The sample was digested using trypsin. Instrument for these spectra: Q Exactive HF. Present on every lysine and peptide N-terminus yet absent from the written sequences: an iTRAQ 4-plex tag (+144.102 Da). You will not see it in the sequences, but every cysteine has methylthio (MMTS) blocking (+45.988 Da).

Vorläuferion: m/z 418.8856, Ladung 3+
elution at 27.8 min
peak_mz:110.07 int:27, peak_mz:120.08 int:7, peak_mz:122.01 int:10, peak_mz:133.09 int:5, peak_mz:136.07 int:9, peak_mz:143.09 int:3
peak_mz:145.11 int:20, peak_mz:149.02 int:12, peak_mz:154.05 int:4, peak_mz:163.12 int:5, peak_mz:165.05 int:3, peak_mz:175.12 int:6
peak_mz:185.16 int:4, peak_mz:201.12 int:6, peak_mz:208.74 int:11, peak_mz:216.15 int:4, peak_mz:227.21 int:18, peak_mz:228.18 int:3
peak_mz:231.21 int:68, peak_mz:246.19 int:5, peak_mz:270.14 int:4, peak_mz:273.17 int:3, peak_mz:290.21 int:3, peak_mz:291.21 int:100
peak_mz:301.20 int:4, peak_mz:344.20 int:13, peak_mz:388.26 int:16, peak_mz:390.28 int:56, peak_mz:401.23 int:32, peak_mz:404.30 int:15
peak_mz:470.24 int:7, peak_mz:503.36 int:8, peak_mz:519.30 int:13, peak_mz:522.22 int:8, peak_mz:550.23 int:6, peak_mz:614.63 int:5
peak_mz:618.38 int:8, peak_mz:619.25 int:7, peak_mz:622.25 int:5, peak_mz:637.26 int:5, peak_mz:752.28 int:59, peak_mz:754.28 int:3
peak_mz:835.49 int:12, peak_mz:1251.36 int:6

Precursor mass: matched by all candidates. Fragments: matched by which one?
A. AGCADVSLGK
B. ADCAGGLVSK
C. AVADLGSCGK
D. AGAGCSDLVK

Answer: D, AGAGCSDLVK.

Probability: 0.99
Matched peaks: 291.21 y1 | 390.28 y2 | 503.36 y3 | 216.15 b1 | 273.17 b2 | 344.20 b3 | 401.23 b4 | 550.23 b5 | 637.26 b6 | 752.28 b7 | 619.25 b6-H2O | 522.22 a5 | 145.11 whole tag